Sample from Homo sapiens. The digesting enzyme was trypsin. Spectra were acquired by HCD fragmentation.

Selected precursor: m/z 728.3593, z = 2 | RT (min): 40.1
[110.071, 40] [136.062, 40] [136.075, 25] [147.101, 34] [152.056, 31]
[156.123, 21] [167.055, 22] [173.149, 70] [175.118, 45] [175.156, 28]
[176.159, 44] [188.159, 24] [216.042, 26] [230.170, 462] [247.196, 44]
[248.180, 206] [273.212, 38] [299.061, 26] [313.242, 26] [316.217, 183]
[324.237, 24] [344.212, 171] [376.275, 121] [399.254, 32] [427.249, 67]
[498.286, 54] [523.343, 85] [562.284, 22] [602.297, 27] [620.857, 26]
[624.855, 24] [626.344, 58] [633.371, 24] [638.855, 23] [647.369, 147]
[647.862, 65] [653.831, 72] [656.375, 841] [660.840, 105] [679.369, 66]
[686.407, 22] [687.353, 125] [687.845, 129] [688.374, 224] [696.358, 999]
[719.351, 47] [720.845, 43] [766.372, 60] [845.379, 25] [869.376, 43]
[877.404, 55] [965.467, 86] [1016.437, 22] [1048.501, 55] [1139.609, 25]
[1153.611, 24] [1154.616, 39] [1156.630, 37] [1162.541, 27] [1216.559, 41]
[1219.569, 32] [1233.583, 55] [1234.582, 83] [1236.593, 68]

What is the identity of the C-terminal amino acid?
Lysine (K).

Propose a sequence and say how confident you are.
(+229.16)-NM(+15.99)AQY(+79.97)FK(+229.16)
Certainty: 0.99

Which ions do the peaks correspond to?
136.075 immonium Y, 216.042 immonium Y(ph), 230.170 tag ion, 316.217 a1, 344.212 b1, 376.275 y1, 427.249 b2-CH4SO, 498.286 b3-CH4SO, 523.343 y2, 562.284 b3, 626.344 b4-CH4SO, 679.369 prec-H3PO4++, 696.358 prec-CH4SO++, 719.351 prec-H2O++, 766.372 y3, 869.376 b5-CH4SO, 877.404 y4-NH3, 965.467 y5, 1016.437 b6-CH4SO, 1048.501 y6-CH4SO

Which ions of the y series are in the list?
y1, y2, y3 and y5.

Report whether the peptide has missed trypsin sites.
None were missed.

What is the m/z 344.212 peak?
Ion b1 is the peak at m/z 344.212: the first residue (N), charge 1+.